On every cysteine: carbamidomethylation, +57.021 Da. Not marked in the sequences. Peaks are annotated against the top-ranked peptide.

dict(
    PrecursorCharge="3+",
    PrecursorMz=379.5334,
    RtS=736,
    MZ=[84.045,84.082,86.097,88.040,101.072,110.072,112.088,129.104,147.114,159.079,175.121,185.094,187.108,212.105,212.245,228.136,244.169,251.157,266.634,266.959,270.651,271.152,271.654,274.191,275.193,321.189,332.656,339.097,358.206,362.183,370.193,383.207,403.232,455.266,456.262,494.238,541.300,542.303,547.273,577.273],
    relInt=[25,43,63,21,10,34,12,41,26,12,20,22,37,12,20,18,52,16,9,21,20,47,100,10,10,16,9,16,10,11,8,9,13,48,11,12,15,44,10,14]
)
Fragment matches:
m/z 147.114: y1 +K
m/z 244.169: y2 +P
m/z 358.206: y3 +N
m/z 455.266: y4 +P
m/z 228.136: y4^2
m/z 542.303: y5 +S
m/z 271.654: y5^2
m/z 251.157: b2 +IH
m/z 494.238: b4 +DQ
m/z 129.104: y1-H2O
m/z 577.273: b5-H2O
m/z 332.656: b6-H2O^2
m/z 185.094: int SP
m/z 212.105: int PN
m/z 84.045: immonium Q-NH3
m/z 84.082: immonium K-NH3
m/z 86.097: immonium L/I
m/z 88.040: immonium D
m/z 101.072: immonium Q
m/z 110.072: immonium H
Interpretation: IHDQTSPNPK
Confidence in the match: 99%
Other contenders: nothing close
Mods: none
Chemical formula: C48H77N15O17
Mass error: +14.2 ppm
Explained intensity: 65%
Bond coverage: 7 of 9
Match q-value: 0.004
From protein: Tricarboxylate transport protein, mitochondrial (SLC25A1, P53007)
Residues: 151-160
Neutral mass: 1135.578 Da
Residues whose order the peaks leave open: I1-H2, D3-Q4

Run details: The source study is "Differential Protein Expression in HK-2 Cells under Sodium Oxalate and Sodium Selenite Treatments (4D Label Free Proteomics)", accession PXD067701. The sample originates from Homo sapiens. The sample: strain: HK-2; material: cells. Digest: trypsin. Instrument and fragmentation method: Q Exactive, HCD.